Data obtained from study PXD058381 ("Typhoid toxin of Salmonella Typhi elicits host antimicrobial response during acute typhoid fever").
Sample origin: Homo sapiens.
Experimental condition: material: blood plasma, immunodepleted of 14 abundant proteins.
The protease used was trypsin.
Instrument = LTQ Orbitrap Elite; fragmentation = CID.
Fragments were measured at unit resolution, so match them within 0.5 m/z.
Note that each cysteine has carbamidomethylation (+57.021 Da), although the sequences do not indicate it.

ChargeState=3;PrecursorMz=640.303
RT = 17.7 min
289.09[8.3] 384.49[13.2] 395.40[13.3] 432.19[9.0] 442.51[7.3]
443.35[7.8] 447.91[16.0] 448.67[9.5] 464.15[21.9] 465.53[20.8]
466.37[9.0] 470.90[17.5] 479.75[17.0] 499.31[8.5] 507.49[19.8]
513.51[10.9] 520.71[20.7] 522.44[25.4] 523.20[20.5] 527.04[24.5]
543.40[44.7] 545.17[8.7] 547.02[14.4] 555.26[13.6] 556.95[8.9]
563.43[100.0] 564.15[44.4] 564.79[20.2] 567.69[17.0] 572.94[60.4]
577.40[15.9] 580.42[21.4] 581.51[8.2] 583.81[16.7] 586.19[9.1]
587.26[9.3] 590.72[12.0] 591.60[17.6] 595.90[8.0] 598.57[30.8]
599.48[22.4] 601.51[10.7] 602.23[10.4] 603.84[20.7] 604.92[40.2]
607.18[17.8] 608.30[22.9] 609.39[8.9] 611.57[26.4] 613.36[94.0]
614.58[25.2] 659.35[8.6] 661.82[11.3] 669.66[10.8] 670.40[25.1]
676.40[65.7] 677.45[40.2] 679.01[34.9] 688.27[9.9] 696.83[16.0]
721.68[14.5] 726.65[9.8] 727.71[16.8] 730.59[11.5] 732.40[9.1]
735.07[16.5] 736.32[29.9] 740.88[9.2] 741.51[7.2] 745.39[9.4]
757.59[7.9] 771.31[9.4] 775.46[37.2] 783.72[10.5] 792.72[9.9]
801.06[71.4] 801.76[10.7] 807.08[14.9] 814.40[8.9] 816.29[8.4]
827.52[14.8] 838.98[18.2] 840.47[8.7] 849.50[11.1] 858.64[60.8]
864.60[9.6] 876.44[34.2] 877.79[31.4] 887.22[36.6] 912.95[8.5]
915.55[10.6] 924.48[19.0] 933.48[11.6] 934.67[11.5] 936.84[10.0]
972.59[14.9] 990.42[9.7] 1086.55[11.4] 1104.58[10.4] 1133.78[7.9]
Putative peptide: KCHTCQNGGTVILMDGK (firm)
PTMs: only the fixed ones; Molecular formula: C77H131N25O26S3; Cleavages seen: 12 of 16; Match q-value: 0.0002; Taxon: Homo sapiens; Precursor neutral mass: 1917.887 Da; Order not fixed by the main ion series: K1-C2, H3-T4, C5-Q6, L13-M14
What each peak is: 563.43 y5 | 613.36 b11-H2O^2 | 801.06 b14^2 | 676.40 y6 | 858.64 b15^2 | 572.94 b10^2 | 775.46 y7 | 887.22 b16^2 | 679.01 b12^2 | 876.44 y8 | 522.44 b9^2 | 696.83 y13^2 | 933.48 y9 | 1104.58 y11 | 990.42 y10 | 289.09 b2 | 757.59 y7-H2O